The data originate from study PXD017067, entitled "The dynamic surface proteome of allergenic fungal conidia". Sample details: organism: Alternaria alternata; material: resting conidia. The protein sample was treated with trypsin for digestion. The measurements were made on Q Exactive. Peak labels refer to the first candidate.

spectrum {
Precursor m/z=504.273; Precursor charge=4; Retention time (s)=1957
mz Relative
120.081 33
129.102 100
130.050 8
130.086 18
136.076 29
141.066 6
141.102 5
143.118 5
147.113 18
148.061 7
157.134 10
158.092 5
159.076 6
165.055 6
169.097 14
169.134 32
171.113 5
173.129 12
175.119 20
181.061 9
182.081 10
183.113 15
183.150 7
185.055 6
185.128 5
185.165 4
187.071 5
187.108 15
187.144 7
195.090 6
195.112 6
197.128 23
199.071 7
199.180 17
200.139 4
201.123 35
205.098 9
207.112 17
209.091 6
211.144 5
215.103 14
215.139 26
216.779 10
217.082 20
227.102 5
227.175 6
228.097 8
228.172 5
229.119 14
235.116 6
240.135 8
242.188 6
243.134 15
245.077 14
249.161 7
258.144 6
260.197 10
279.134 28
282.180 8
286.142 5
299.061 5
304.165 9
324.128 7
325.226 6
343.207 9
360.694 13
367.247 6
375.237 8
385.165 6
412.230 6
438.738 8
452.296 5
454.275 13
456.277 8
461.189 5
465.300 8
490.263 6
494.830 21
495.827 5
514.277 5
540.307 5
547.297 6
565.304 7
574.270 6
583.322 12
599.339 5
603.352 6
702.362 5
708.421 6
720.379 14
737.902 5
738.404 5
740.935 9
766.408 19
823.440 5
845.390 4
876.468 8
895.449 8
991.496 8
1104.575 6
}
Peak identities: 147.113 (y1), 260.197 (y2), 454.275 (y4), 583.322 (y5), 195.112 (y5^3), 720.379 (y6), 360.694 (y6^2), 876.468 (y8), 438.738 (y8^2), 991.496 (y9), 1104.575 (y10), 737.902 (y13^2), 215.103 (b2), 129.102 (y1-H2O), 130.086 (y1-NH3), 242.188 (y2-H2O), 565.304 (y5-H2O), 702.362 (y6-H2O), 187.108 (a2), 738.404 (y13^2+i)
Assignment: VDEPVKEILDGVHEGHIK, 99%
PTMs: none
Elemental formula: C89H144N24O29
Monoisotopic mass: 2013.0531 Da
Matched intensity: 27%
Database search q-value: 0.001